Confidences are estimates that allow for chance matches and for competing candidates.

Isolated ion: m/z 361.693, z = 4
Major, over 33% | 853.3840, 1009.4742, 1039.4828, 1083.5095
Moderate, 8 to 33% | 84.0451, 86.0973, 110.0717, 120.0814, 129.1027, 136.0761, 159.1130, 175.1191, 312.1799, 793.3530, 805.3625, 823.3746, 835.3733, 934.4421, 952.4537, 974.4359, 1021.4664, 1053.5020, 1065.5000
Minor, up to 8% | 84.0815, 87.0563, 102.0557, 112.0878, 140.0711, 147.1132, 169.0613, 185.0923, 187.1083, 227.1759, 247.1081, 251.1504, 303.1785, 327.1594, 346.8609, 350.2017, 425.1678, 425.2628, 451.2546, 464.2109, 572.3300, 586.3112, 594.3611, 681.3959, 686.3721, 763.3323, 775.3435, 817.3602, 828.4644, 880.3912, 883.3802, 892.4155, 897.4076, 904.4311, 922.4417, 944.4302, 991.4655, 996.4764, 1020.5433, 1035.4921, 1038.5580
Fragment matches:
imm(F): 120.0814
imm(L/I): 86.0973
imm(H): 110.0717
imm(Y): 136.0761
y1: 175.1191
y2: 312.1799
imm(E-H2O): 84.0451
y8(3+): 346.8609
imm(K-NH3): 84.0815
y8: 1038.5580
imm(N): 87.0563
imm(R-NH3): 112.0878
y5: 686.3721
y3: 425.2628
y4: 572.3300
a1: 102.0557
y8-H2O: 1020.5433
y7(2+): 451.2546
Peptide: EYIHSKNFIHR (prob. 0.90)
Mods: none
Elemental formula: C66H98N20O17
Monoisotopic mass: 1442.7419 Da
Share of listed intensity explained: 17%
Cleavages seen: 7 of 10
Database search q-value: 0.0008
Observed mass: 1442.743 Da
Order not shown by the fragments: E1-I3, S5-K6

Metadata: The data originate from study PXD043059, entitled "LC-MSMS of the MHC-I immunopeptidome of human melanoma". Organism: Homo sapiens. Sample conditions: extract: MHC class I immunoprecipitated peptides. The peptides were measured without protease digestion. For these measurements the instrument was orbitrap.